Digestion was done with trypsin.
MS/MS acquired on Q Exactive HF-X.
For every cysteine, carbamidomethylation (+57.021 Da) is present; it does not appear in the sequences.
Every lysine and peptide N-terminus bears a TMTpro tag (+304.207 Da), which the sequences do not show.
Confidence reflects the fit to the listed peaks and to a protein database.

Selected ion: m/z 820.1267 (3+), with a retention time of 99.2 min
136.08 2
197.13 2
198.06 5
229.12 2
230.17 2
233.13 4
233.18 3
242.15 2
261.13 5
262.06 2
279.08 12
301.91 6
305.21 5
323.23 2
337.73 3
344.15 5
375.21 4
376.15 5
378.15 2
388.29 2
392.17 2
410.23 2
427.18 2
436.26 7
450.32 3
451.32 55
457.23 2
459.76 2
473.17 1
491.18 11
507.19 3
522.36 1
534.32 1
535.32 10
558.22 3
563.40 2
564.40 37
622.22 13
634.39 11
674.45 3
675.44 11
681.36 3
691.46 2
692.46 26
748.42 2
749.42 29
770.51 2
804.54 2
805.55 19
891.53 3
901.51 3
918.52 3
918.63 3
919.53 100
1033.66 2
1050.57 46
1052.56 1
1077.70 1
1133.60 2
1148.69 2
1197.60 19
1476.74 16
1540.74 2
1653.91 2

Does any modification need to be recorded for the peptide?
Yes, list oxidation on M8.

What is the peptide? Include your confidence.
1. MVVDAVMM[+15.9949]LDDLLQLK [firm, 98%]

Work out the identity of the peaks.
b6: 919.53
y1: 451.32
b7: 1050.57
y2: 564.40
b4: 749.42
y3: 692.46
b8: 1197.60
y4: 805.55
b11-64: 1476.74
int MM[+15.9949]: 279.08
int M[+15.9949]LDD: 491.18
y3-17: 675.44
b3: 634.39
b2: 535.32
b1: 436.26
cleaved tag: 305.21
int M[+15.9949]L: 261.13
int M[+15.9949]LD: 376.15
int LDD: 344.15
int M[+15.9949]L-28: 233.13
y3-18: 674.45
y5: 918.63
a6: 891.53
int MM[+15.9949]LD: 507.19
b6-18: 901.51
y6: 1033.66
int LQ: 242.15
int MM[+15.9949]L: 392.17
b11: 1540.74
int LD: 229.12
y7: 1148.69
b8-64: 1133.60
int LDDL: 457.23
int VMM[+15.9949]: 378.15

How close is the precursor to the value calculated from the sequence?
The mass error is +1.7 ppm, as the calculated m/z is 820.1253.